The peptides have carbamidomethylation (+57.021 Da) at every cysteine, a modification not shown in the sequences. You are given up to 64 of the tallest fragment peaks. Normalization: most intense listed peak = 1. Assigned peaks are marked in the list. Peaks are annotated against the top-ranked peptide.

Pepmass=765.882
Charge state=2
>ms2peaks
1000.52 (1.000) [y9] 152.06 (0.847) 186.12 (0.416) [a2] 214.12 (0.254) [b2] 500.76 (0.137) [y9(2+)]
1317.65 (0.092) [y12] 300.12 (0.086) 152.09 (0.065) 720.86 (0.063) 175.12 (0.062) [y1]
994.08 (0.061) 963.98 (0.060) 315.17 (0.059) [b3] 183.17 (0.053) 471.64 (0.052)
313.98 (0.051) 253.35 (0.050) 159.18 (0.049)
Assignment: NVTSEPLNADLMAR
Assignment confidence: probable
Molecular formula: C63H107N19O23S
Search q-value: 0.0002
Source protein: Vesicle-fusing ATPase (nsf-1, Q94392)
Protein's organism: Caenorhabditis elegans

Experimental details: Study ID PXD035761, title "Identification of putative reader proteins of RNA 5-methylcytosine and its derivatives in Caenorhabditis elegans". Material from Caenorhabditis elegans was analysed. Sample conditions: material: whole worm lysate, RNA bait pulldown; time: gravid adult; medium: NGM plates with E. coli HB101. Proteins were digested with trypsin. The instrument was Q Exactive. Note that fragments of known charge are reported as if singly charged.